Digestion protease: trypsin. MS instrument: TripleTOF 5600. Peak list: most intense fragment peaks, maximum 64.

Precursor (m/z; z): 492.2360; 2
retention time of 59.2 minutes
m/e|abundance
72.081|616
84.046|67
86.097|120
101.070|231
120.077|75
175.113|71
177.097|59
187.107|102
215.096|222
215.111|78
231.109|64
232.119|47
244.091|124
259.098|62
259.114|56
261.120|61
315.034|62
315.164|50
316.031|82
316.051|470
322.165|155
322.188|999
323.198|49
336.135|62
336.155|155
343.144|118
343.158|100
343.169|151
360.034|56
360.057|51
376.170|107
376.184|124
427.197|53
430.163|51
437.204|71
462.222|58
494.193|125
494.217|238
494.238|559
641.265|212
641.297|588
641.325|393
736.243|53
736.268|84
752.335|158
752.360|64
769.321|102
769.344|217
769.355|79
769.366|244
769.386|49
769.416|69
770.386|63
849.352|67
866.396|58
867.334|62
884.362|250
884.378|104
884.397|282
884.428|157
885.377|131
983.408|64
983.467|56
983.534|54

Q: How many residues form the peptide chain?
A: Length: 8 residues.

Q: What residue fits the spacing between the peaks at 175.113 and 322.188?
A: The interval measures 147.075 and matches phenylalanine (F), residue mass 147.068.

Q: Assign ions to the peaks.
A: 322.188 y2 | 72.081 immonium V | 641.297 y5 | 494.238 y4 | 884.397 y7 | 769.366 y6 | 101.070 immonium Q | 215.096 b2 | 752.335 y6-17 | 376.184 y6-18^2 | 244.091 internal-DQ | 187.107 a2 | 343.158 b3 | 120.077 immonium F | 175.113 y1 | 437.204 y3 | 84.046 immonium Q-17 | 867.334 y7-17 | 866.396 y7-18 | 315.164 a3

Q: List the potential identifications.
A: VDQFGDFR [almost certain]

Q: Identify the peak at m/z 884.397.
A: Assignment for m/z 884.397: y7, i.e. the last 7 residues (DQFGDFR), charge 1+.

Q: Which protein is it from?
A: Proline--tRNA ligase (proS, A5VJD4, Limosilactobacillus reuteri), residues 382 to 389.